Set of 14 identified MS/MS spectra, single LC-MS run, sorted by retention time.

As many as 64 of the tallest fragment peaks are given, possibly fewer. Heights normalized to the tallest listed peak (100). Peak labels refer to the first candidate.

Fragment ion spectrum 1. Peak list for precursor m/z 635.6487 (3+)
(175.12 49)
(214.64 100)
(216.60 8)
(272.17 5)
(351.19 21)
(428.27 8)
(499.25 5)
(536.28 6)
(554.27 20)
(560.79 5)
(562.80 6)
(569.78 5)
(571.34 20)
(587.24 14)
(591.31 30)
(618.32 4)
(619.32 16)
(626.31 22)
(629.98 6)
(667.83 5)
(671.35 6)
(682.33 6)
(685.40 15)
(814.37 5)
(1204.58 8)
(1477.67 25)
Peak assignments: y(1) +R = 175.12, y(3) +PR = 428.27, y(3) 2+ = 214.64, y(6) 2+ +GTD = 351.19, b(6) = 554.27, b(7) +Q = 682.33, b(16) = 1477.67, y(13)-NH3 2+ = 667.83
Top candidate: GGARPDQPPVGGDGTDPRR
Probability correct: 90%
Bond coverage: 5 of 18 | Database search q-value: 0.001 | Precursor neutral mass: 1903.924 Da | Stretches of unproven order: G1-D6, P8-D13, G14-D16, P17-R18

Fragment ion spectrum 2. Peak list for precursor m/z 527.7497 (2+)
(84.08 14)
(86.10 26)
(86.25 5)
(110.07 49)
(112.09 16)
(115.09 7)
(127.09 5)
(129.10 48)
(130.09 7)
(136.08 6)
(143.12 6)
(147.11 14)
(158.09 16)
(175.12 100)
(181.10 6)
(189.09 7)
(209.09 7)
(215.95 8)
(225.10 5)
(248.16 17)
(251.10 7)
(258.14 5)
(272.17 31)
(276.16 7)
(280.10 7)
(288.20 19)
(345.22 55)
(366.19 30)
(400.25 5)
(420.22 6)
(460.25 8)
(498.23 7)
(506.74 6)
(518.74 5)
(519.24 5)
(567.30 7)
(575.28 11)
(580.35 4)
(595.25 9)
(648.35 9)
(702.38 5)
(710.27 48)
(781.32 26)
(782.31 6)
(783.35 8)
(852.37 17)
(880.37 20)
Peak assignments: y(1) +R = 175.12, y(3) +AV = 345.22, y(4) +D = 460.25, y(5) +D = 575.28, y(6) 2+ +R = 366.19, b(2) +(pyro)-QP = 209.09, b(5) +DRD = 595.25, b(6) +D = 710.27, b(7) +A = 781.32, b(8) +V = 880.37, y(1)-NH3 = 158.09, a(2) = 181.10, precursor-H2O 2+ = 518.74, precursor-NH3 2+ = 519.24, immonium R-NH3 = 112.09
Top candidate: (pyro)-QPDRDDAVR
Probability correct: 99%
Bond coverage: 7 of 8 | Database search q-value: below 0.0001 | Precursor neutral mass: 1053.485 Da | Stretches of unproven order: Q1-P2

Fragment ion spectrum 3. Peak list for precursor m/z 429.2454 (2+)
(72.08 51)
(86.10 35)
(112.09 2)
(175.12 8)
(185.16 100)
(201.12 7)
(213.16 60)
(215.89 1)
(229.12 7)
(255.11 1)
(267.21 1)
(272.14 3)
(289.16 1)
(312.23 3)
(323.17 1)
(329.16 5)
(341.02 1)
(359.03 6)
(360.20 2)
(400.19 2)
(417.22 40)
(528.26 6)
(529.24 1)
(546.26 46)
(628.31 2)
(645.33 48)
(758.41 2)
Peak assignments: y(1) +R = 175.12, y(2) +N = 289.16, y(3) +A = 360.20, y(4) +G = 417.22, y(5) +E = 546.26, y(6) +V = 645.33, y(6) 2+ = 323.17, y(7) +L = 758.41, b(2) +VL = 213.16, b(3) +V = 312.23, y(2)-NH3 = 272.14, y(4)-NH3 = 400.19, y(5)-H2O = 528.26, y(5)-NH3 = 529.24, y(6)-NH3 = 628.31, a(2) = 185.16, int VE-CO = 201.12, int VE = 229.12, immonium V = 72.08, immonium L/I = 86.10, immonium R-NH3 = 112.09
Top candidate: VLVEGANR
Probability correct: 99%
Bond coverage: 7 of 7 | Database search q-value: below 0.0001 | Precursor neutral mass: 856.476 Da | Stretches of unproven order: none

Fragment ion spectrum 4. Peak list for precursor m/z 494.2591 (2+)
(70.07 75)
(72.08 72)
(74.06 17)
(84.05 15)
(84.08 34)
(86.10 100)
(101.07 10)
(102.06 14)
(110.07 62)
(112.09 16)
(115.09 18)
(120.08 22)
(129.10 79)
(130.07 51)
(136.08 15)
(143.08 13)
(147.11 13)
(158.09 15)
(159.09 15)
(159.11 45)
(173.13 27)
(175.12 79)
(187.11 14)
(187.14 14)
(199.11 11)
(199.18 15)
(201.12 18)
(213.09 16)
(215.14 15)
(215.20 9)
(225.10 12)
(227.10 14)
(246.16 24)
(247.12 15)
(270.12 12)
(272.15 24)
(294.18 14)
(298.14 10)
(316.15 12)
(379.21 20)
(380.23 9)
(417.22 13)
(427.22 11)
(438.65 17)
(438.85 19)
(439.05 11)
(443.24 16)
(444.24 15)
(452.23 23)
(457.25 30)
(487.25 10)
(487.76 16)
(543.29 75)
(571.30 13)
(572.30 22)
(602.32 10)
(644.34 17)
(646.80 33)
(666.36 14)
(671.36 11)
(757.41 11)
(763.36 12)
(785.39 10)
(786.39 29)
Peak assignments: y(1) +R = 175.12, y(2) +A = 246.16, y(5) +PAE = 543.29, y(5) 2+ = 272.15, y(6) +T = 644.34, y(7) +L = 757.41, y(7) 2+ = 379.21, y(1)-NH3 = 158.09, b(2)-H2O = 213.09, b(4)-H2O = 427.22, a(1) = 102.06, int PAE = 298.14, immonium P = 70.07, immonium T = 74.06, immonium E-H2O = 84.05, immonium L/I = 86.10, immonium R-NH3 = 112.09
Top candidate: ETLTPAEAR
Probability correct: 99%
Bond coverage: 5 of 8 | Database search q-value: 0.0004 | Precursor neutral mass: 986.504 Da | Stretches of unproven order: E1-T2, P5-E7

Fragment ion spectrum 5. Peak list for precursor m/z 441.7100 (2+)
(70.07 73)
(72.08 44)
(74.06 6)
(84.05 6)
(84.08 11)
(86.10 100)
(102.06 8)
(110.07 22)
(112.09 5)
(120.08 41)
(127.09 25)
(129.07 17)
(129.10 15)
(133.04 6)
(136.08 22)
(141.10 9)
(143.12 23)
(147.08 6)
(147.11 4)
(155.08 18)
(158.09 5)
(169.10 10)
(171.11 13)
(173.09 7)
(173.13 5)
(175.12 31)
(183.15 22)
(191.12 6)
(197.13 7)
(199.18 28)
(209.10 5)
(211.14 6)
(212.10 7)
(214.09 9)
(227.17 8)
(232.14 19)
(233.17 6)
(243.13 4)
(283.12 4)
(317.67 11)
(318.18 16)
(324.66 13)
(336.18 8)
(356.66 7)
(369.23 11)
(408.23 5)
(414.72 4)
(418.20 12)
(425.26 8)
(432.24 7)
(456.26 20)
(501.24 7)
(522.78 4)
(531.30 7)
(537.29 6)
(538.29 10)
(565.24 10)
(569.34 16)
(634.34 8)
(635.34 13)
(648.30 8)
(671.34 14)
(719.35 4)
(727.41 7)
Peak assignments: y(1) +R = 175.12, y(2) +G = 232.14, y(4) +AD = 418.20, y(5) +M(ox) = 565.24, y(5) 2+ = 283.12, y(6) 2+ +F = 356.66, b(2) +VA = 171.11, b(3) +F = 318.18, y(1)-NH3 = 158.09, y(5)-CH4SO = 501.24, y(6)-CH4SO = 648.30, y(6)-CH4SO 2+ = 324.66, a(2) = 143.12, immonium V = 72.08, immonium R-NH3 = 112.09, immonium F = 120.08
Top candidate: VAFM(ox)ADGR
Probability correct: 99%
Bond coverage: 5 of 7 | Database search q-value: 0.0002 | Precursor neutral mass: 881.405 Da | Stretches of unproven order: V1-A2, A5-D6
Further peaks fit a co-eluting peptide: GPGTLSPPR [z=2] - b(2) = 155.08, b(3) = 212.10, y(3) = 369.23, y(4) = 456.26, y(5) = 569.34, y(7) = 727.41

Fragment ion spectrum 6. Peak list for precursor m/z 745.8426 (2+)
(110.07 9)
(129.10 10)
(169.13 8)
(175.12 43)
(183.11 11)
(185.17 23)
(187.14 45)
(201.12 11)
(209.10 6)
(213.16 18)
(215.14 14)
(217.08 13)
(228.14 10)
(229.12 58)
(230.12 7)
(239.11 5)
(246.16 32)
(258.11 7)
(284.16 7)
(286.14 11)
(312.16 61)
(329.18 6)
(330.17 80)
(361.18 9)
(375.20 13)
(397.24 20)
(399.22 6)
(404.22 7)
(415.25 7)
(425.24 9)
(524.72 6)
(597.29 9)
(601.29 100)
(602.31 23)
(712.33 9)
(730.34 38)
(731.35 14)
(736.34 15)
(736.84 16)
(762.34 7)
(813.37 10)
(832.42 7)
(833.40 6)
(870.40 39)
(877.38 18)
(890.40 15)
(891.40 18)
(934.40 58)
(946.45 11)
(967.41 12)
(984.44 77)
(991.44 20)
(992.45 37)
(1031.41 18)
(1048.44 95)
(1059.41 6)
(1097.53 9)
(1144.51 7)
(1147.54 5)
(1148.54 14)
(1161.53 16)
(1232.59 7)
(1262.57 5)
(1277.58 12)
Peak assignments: y(1) +R = 175.12, y(2) +A = 246.16, y(3) +E = 375.20, y(5) +PE = 601.29, y(6) +E = 730.34, y(7) +M(ox) = 877.38, y(8) +G = 934.40, y(9) +N = 1048.44, y(9) 2+ = 524.72, y(11) +TI = 1262.57, b(2) +LD = 229.12, b(3) +T = 330.17, b(8) = 890.40, y(6)-H2O = 712.33, y(7)-CH4SO = 813.37, y(8)-CH4SO = 870.40, y(9)-CH4SO = 984.44, y(9)-NH3 = 1031.41, b(3)-H2O = 312.16, b(4)-H2O = 425.24, b(6)-NH3 = 597.29, a(2) = 201.12, precursor-H2O 2+ = 736.84, int TI-CO = 187.14, int TI = 215.14, int DT = 217.08, int IN = 228.14, int TIN = 329.18
Top candidate: LDTINGM(ox)EPEEAR
Probability correct: 99%
Bond coverage: 10 of 12 | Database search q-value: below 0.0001 | Precursor neutral mass: 1489.671 Da | Stretches of unproven order: L1-D2, P9-E10

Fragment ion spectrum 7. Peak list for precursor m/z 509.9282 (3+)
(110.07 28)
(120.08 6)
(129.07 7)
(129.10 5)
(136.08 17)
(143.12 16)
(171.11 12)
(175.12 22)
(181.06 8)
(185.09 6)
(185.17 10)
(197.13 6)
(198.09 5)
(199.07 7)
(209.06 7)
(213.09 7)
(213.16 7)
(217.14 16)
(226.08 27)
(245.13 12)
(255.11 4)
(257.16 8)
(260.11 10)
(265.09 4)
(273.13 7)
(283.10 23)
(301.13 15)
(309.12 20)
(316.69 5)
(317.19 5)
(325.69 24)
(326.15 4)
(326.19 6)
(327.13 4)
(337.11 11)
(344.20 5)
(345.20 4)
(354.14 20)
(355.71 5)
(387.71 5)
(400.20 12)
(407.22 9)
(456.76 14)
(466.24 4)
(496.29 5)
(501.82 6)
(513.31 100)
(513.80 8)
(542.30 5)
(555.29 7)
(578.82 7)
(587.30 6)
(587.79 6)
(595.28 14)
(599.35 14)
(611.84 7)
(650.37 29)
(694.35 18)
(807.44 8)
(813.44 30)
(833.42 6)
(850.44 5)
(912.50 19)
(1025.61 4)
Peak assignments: y(1) +R = 175.12, y(3) +AA = 317.19, y(5) +PV = 513.31, y(5) 2+ = 257.16, y(6) +H = 650.37, y(6) 2+ = 325.69, y(7) +Y = 813.44, y(7) 2+ = 407.22, y(8) +V = 912.50, y(8) 2+ = 456.76, y(10) 2+ +MI = 578.82, y(5)-NH3 = 496.29, b(2)-H2O = 226.08, b(3)-H2O = 283.10, b(4)-H2O = 354.14, int GA = 129.07, int VA-CO = 143.12, int VA = 171.11, int IV-CO = 185.17, int PV = 197.13, int IV = 213.16, int MI-CO = 217.14, int MI = 245.13, int GAM = 260.11, int YH-CO = 273.13, int YH = 301.13, int MIV = 344.20, int VYH = 400.20, immonium H = 110.07, immonium Y = 136.08
Top candidate: ENGAMIVYHPVAAR
Probability correct: 99%
Bond coverage: 7 of 13 | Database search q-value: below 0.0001 | Precursor neutral mass: 1526.763 Da | Stretches of unproven order: E1-A4, M5-I6, P10-V11

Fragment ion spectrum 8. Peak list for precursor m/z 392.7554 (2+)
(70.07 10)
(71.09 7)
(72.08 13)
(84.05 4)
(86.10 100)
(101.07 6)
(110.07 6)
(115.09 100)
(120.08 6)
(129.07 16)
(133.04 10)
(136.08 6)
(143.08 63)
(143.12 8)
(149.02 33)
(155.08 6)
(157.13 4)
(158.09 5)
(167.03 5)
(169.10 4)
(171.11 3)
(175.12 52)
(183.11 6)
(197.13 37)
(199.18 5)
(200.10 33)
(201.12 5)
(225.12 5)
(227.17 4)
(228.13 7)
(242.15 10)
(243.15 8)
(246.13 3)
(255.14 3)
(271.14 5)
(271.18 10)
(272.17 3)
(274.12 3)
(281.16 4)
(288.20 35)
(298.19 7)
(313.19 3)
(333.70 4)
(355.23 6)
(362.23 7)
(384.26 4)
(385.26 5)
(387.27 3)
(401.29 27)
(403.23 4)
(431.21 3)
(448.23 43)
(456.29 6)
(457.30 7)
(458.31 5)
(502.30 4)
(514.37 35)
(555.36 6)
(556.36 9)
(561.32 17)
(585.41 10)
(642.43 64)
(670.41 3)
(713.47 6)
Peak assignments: y(1) +R = 175.12, y(2) +L = 288.20, y(3) +L = 401.29, y(4) +L = 514.37, y(5) +A = 585.41, y(6) +G = 642.43, y(7) +A = 713.47, b(2) +AA = 143.08, b(3) +G = 200.10, b(4) +A = 271.14, y(1)-NH3 = 158.09, y(2)-NH3 = 271.18, y(3)-NH3 = 384.26, a(2) = 115.09, a(4) = 243.15, int AG-CO = 101.07, int AG = 129.07, int LL-CO = 199.18, int LL = 227.17, int GAL = 242.15, int AGAL = 313.19, int GALL = 355.23, immonium L/I = 86.10
Top candidate: AAGALLLR
Probability correct: 99%
Bond coverage: 7 of 7 | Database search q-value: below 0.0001 | Precursor neutral mass: 783.496 Da | Stretches of unproven order: none

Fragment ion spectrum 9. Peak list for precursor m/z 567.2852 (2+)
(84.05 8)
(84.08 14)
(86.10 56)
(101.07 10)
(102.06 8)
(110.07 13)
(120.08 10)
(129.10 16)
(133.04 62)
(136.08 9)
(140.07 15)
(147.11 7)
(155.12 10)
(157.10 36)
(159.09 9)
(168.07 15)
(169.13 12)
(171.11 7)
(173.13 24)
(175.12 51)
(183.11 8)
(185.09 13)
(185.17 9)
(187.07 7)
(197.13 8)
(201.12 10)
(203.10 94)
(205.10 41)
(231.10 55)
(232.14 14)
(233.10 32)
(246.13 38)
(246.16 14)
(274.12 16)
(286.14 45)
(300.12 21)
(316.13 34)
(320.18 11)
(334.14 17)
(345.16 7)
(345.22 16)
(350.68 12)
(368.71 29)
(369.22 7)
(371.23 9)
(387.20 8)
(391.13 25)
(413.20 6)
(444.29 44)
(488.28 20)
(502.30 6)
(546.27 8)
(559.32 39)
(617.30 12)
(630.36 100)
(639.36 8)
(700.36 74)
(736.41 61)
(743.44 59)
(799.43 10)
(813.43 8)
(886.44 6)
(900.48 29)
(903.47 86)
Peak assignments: y(1) +R = 175.12, y(2) +A = 246.16, y(3) +V = 345.22, y(4) +V = 444.29, y(5) +D = 559.32, y(6) +A = 630.36, y(7) +L = 743.44, y(8) +C(cam) = 903.47, b(2) +TE = 231.10, b(3) +C(cam) = 391.13, y(8)-NH3 = 886.44, a(2) = 203.10, int AD = 187.07, int C(cam)L-CO = 246.13, int C(cam)L = 274.12, int C(cam)LA = 345.16, immonium E-H2O = 84.05, immonium L/I = 86.10, immonium E = 102.06, immonium C(cam) = 133.04
Top candidate: TEC(cam)LADVVAR
Probability correct: 99%
Bond coverage: 8 of 9 | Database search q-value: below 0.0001 | Precursor neutral mass: 1132.556 Da | Stretches of unproven order: T1-E2
Further peaks fit a co-eluting peptide: LGDLPHDVLR [z=2] - b(2) = 171.11, b(3) = 286.14, y(4) = 502.30, y(5) = 639.36, y(6) = 736.41

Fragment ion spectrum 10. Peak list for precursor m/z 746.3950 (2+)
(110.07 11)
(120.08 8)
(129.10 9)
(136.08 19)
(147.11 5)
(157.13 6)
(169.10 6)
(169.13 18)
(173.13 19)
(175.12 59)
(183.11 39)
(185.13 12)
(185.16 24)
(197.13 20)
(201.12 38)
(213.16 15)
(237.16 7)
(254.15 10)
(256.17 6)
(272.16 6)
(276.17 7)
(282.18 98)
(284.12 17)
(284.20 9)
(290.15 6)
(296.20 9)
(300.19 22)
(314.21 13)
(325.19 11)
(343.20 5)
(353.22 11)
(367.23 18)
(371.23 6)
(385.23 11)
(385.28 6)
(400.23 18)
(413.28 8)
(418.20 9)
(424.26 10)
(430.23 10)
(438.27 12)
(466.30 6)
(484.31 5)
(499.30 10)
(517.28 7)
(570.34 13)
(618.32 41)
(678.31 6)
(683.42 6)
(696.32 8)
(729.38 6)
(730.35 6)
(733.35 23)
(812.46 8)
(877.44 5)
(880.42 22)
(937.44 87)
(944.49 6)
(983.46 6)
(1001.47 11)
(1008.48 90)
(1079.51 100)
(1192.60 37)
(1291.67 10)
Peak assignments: y(1) +R = 175.12, y(2) +D = 290.15, y(3) +Q = 418.20, y(4) +V = 517.28, y(5) +T = 618.32, y(6) +D = 733.35, y(7) +F = 880.42, y(8) +G = 937.44, y(9) +A = 1008.48, y(10) +A = 1079.51, y(11) +I = 1192.60, y(12) +V = 1291.67, b(2) +VT = 201.12, b(3) +V = 300.19, b(4) +I = 413.28, b(5) +A = 484.31, b(2)-H2O = 183.11, b(3)-H2O = 282.18, b(5)-H2O = 466.30, a(2) = 173.13, a(4) = 385.28, int IA-CO = 157.13, int IA = 185.13, int VI-CO = 185.16, int VI = 213.16, int IAA = 256.17, int VIA = 284.20, int TVI-H2O = 296.20, int TVI = 314.21, immonium F = 120.08
Top candidate: VTVIAAGFDTVQDR
Probability correct: 99%
Bond coverage: 12 of 13 | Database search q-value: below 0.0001 | Precursor neutral mass: 1490.775 Da | Stretches of unproven order: V1-T2
Further peaks fit a co-eluting peptide: HPAPPSADLDPADAAELAVPGAR [z=3] - y(4) = 400.23, y(5) = 499.30, y(6) = 570.34, y(7) = 683.42, y(8) = 812.46, b(10) = 1001.47

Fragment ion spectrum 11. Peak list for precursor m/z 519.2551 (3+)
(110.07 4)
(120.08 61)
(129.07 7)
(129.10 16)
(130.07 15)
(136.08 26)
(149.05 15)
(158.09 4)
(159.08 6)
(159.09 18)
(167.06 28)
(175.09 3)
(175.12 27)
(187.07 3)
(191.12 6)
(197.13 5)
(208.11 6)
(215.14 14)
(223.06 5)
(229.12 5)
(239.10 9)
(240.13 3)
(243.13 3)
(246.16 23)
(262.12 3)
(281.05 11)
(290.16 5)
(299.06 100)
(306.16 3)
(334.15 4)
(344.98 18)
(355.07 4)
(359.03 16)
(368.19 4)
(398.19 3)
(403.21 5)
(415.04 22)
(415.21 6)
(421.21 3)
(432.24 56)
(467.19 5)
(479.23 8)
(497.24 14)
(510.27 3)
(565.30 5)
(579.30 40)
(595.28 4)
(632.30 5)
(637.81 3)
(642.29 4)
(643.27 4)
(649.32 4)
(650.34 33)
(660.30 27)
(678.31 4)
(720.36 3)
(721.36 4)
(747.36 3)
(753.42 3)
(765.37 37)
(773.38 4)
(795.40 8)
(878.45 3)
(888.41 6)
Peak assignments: y(1) +R = 175.12, y(2) +A = 246.16, y(3) +W = 432.24, y(4) +F = 579.30, y(4) 2+ = 290.16, y(5) +A = 650.34, y(6) +D = 765.37, y(7) +L = 878.45, b(5) = 678.31, y(1)-NH3 = 158.09, y(3)-NH3 = 415.21, y(3)-NH3 2+ = 208.11, y(6)-H2O = 747.36, b(3)-H2O = 368.19, b(4)-H2O = 497.24, b(5)-H2O = 660.30, b(6)-H2O = 773.38, b(7)-H2O = 888.41, int DA-CO = 159.08, int DA = 187.07, int LD = 229.12, int KEY = 421.21, immonium F = 120.08, immonium Y = 136.08, immonium W = 159.09
Top candidate: EQKEYLDAFWAR
Probability correct: 99%
Bond coverage: 7 of 11 | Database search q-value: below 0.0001 | Precursor neutral mass: 1554.743 Da | Stretches of unproven order: E1-Y5

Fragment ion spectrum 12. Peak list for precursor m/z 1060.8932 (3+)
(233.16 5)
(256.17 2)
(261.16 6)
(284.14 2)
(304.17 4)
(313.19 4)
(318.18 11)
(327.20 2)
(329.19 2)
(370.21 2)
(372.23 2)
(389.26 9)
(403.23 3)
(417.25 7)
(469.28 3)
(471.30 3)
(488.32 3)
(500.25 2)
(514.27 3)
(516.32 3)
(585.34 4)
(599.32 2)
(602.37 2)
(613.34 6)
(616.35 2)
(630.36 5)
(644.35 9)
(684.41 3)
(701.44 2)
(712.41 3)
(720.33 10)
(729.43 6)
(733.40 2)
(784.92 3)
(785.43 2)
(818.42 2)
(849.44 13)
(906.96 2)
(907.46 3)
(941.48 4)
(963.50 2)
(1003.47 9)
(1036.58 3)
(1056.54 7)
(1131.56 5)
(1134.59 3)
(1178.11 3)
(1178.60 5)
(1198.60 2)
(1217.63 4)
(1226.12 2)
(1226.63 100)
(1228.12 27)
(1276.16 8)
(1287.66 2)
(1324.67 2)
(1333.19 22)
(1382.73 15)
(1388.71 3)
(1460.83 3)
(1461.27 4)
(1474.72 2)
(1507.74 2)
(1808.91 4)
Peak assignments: y(3) +PGR = 329.19, y(6) +PAF = 644.35, y(9) +PAE = 941.48, y(15) 2+ = 784.92, y(16) 2+ +E = 849.44, y(17) 2+ +D = 906.96, y(18) 2+ +I = 963.50, y(19) 2+ +W = 1056.54, y(21) 2+ +GV = 1134.59, y(22) 2+ +S = 1178.11, y(23) 2+ +P = 1226.63, y(24) 2+ +V = 1276.16, y(25) 2+ +N = 1333.19, y(26) 2+ +V = 1382.73, b(2) +LF = 261.16, b(3) +G = 318.18, b(4) +V = 417.25, b(5) +V = 516.32, b(6) +N = 630.36, b(7) +V = 729.43, y(23)-H2O 2+ = 1217.63, y(25)-NH3 2+ = 1324.67, b(6)-NH3 = 613.34, b(7)-NH3 = 712.41, a(2) = 233.16, a(4) = 389.26, a(5) = 488.32, int FGV = 304.17, int VVN = 313.19, int GVVN = 370.21, int FGVV = 403.23, int VWID = 514.27, y(17) 2+ isotope = 907.46
Top candidate: LFGVVNVPSGVWIDEAGMIVRPAEPAFPGR
Probability correct: 99%
Bond coverage: 16 of 29 | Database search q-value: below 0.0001 | Precursor neutral mass: 3179.658 Da | Stretches of unproven order: L1-F2, G10-V11, A16-R21, P22-E24, P25-F27, P28-R30

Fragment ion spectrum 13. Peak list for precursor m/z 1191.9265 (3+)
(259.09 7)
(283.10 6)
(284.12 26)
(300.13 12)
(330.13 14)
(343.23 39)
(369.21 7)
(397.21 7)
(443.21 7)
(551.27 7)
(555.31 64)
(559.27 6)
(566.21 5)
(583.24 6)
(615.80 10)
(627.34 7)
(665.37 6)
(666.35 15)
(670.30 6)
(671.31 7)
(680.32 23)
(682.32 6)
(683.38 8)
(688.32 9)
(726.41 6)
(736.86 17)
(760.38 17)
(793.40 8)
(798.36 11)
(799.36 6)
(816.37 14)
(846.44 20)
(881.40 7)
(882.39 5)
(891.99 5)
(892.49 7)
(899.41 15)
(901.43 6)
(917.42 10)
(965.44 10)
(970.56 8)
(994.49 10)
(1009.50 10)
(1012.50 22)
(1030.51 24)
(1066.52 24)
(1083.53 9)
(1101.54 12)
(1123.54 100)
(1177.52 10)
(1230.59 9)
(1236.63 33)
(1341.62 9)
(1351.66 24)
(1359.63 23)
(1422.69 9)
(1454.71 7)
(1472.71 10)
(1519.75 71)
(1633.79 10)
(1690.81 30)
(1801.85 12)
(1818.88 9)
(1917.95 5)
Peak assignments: y(3) +PVK = 343.23, y(5) +PD = 555.31, y(6) +Q = 683.38, y(7) +Y = 846.44, y(8) +Y = 1009.50, y(9) +G = 1066.52, y(10) +G = 1123.54, y(11) +I = 1236.63, y(12) +D = 1351.66, y(13) +A = 1422.69, y(14) +P = 1519.75, y(14) 2+ = 760.38, y(15) +N = 1633.79, y(16) +G = 1690.81, y(17) +Q = 1818.88, y(18) +V = 1917.95, b(5) = 559.27, b(6) +E = 688.32, b(7) +Q = 816.37, b(8) +T = 917.42, b(9) +I = 1030.51, b(10) +A = 1101.54, b(11) +E = 1230.59, b(12) +E = 1359.63, b(13) +L = 1472.71, y(6)-NH3 = 666.35, y(17)-NH3 = 1801.85, y(17)-NH3 2+ = 901.43, b(6)-H2O = 670.30, b(7)-H2O = 798.36, b(8)-H2O = 899.41, b(9)-H2O = 1012.50, b(10)-H2O = 1083.53, b(12)-H2O = 1341.62, b(13)-H2O = 1454.71, int EE = 259.09, int PAD = 284.12, int QGN = 300.13, int AEE = 330.13, int PADI = 397.21, int IAEE = 443.21
Top candidate: TLTDQEQTIAEELLAVQGNPADIGGYYQPDPVK
Probability correct: 99%
Bond coverage: 24 of 32 | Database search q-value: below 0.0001 | Precursor neutral mass: 3572.758 Da | Stretches of unproven order: T1-Q5, L14-A15, P29-D30, P31-K33

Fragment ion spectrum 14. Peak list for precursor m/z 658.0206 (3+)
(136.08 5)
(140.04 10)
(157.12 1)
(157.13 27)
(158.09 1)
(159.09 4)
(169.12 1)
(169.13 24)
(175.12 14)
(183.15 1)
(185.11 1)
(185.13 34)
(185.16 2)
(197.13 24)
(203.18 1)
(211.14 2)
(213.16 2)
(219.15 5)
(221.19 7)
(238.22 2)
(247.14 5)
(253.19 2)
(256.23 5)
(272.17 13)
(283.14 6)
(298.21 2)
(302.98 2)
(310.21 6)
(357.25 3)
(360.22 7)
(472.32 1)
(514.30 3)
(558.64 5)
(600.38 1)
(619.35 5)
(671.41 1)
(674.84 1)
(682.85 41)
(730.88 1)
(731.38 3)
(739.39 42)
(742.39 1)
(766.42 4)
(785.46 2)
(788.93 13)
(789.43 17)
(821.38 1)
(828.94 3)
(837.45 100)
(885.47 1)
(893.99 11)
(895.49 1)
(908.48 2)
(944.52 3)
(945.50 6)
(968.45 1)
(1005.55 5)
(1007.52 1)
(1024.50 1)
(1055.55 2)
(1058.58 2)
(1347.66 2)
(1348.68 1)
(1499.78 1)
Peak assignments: y(1) +R = 175.12, y(4) +LAL = 472.32, y(5) +Q = 600.38, y(6) +A = 671.41, y(7) +N = 785.46, y(8) +C(cam) = 945.50, y(9) +L = 1058.58, y(1)-NH3 = 158.09
Top candidate: QLLLSC(cam)GAALC(cam)NAQLALR
Probability correct: 90%
Bond coverage: 7 of 17 | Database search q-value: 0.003 | Precursor neutral mass: 1971.040 Da | Stretches of unproven order: Q1-A9, L15-L17
Further peaks fit a co-eluting peptide: ALLPVLPSREEFPYAIR [z=3] - b(2) = 185.13, b(3) = 298.21, y(5) = 619.35, y(6) = 766.42, y(8) = 1024.50

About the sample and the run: Sample: Frankia alni ACN14a. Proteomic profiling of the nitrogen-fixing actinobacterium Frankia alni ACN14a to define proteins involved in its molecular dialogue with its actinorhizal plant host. The sample: strain: ACN14a. The proteins underwent trypsin digestion. Spectra were acquired on Q Exactive.